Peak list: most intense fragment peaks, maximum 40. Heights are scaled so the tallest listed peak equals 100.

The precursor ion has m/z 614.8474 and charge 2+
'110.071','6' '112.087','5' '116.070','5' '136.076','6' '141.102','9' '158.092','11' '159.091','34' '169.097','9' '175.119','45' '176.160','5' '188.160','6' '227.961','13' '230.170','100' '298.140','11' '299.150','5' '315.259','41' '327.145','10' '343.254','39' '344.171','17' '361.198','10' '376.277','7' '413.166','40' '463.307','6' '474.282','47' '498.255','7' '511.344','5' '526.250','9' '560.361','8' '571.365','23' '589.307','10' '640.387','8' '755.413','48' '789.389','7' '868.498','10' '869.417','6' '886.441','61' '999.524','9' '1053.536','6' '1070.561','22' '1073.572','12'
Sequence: [TMT6plex]-LPAEDIWR (confident)
Mods: a TMT 6/10/11-plex tag on the N-terminus
Molecular formula: C54[13C]4H90N13[15N]O15
Theoretical neutral mass: 1227.6815 Da
Mass error: -1.0 ppm
Bonds covered: 7 of 7
Source protein: Small ribosomal subunit protein uS5m (mRpS5, Q8SYP9)
Organism: Drosophila melanogaster
Observed mass: 1227.680 Da
Interpreted peaks: 112.087 -> imm(R-NH3), 141.102 -> int. PA-CO, 158.092 -> y1-NH3, 159.091 -> imm(W), 169.097 -> int. PA, 175.119 -> y1, 230.170 -> cleaved tag, 298.140 -> int. PAE, 315.259 -> a1, 343.254 -> b1, 344.171 -> y2-NH3, 361.198 -> y2, 413.166 -> int. PAED, 474.282 -> y3, 511.344 -> b3, 526.250 -> int. PAEDI, 589.307 -> y4, 640.387 -> b4, 755.413 -> b5, 789.389 -> y6, 868.498 -> b6, 869.417 -> y7-NH3, 886.441 -> y7

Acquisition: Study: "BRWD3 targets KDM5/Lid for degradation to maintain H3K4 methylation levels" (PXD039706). The sample was prepared from Drosophila melanogaster. Sample conditions: material: embryos; time: 18-24 h after egg laying; extract: anti-HA immunoprecipitation; mixed conditions: BRWD3-HA IP and Oregon-R control IP, 3 replicates each. enzyme=trypsin. The fragmentation method was HCD, and the measurements were made on Orbitrap Fusion.